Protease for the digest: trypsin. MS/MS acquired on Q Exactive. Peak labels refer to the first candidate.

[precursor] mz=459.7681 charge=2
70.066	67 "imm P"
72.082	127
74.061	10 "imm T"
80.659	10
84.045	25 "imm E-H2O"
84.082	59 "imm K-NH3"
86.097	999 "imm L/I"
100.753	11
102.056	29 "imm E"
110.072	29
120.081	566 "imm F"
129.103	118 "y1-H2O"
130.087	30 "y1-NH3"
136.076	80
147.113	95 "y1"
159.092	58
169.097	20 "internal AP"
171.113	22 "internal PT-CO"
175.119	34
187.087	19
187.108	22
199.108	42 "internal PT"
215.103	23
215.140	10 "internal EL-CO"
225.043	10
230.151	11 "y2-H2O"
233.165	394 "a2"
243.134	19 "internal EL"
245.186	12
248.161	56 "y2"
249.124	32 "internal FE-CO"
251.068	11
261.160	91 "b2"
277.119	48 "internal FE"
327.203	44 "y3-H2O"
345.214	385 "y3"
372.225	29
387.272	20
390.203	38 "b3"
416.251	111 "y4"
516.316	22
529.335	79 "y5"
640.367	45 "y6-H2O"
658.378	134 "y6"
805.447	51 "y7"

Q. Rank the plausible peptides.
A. LFELAPTK (confidence 99%)

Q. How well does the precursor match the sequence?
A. From the calculated m/z, 459.7684, an error of -0.6 ppm follows.

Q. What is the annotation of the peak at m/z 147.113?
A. The annotation at m/z 147.113 is y1, which stands for the last residue (K), charge 1+.

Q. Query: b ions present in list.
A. b2 and b3.

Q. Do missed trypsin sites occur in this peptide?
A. Missed cleavages: none.